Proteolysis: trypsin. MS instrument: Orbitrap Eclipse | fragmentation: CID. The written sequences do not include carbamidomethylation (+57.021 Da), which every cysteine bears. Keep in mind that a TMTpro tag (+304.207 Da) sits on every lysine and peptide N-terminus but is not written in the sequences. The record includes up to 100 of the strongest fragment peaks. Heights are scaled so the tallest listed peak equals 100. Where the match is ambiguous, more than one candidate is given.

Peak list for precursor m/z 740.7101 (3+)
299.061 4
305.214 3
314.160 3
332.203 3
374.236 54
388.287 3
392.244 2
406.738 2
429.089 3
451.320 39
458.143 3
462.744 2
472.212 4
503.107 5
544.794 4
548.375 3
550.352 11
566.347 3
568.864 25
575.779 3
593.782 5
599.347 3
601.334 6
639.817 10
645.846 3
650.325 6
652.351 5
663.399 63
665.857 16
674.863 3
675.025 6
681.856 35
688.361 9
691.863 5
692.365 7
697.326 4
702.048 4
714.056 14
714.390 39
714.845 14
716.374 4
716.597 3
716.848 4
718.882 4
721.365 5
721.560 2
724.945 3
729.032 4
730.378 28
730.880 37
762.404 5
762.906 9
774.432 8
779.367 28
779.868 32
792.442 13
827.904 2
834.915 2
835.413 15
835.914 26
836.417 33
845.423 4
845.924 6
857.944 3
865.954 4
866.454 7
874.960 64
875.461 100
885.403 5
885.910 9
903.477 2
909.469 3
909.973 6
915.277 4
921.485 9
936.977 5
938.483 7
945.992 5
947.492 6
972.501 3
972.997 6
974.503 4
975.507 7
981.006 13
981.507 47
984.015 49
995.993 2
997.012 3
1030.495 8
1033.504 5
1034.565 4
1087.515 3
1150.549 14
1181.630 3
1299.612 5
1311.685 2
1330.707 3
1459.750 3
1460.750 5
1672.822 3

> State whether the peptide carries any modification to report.
Yes. What should be reported: phosphorylation on S1.

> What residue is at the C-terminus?
That is lysine (K).

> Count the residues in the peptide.
Its length is 13 residues.

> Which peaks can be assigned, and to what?
y_1 (451.320); y_2 (566.347); y_3 (663.399); y_3^2 (332.203); y_4 (792.442); y_5 (921.485); y_6 (1034.565); y_7 (1181.630); y_10^2 (762.404); y_12^2 (874.960); b_1 (472.212); b_3 (697.326); b_7^2 (593.782); b_8^2 (650.325); b_9^2 (714.845); b_10^2 (779.367); b_12^2 (885.403); y_4-18 (774.432); y_5-18 (903.477); y_12-18^2 (865.954); y_12-17^2 (866.454); b_3-98 (599.347); b_5-98^2 (406.738); b_7-98^2 (544.794); b_8-98^2 (601.334); b_9-98 (1330.707); b_9-98^2 (665.857); b_10-98 (1459.750); b_10-98^2 (730.378); b_12-98^2 (836.417); cleaved tag (305.214); b_10-98^2 13C (730.880); y_10^2 13C (762.906); b_10^2 13C (779.868); y_12^2 13C (875.461); b_12^2 13C (885.910); b_10-98 13C (1460.750)

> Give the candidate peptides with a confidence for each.
S(+79.97)PQGREFLEEPDK 99%

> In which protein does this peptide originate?
ORC ubiquitin ligase 1 (Obi1, Q8K2Y0), residues 566 to 578.

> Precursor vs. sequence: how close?
The error is -1.6 ppm, given a calculated m/z of 740.7113.

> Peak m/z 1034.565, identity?
The annotation at m/z 1034.565 is y_6, which stands for the last 6 residues (LEEPDK), charge 1+.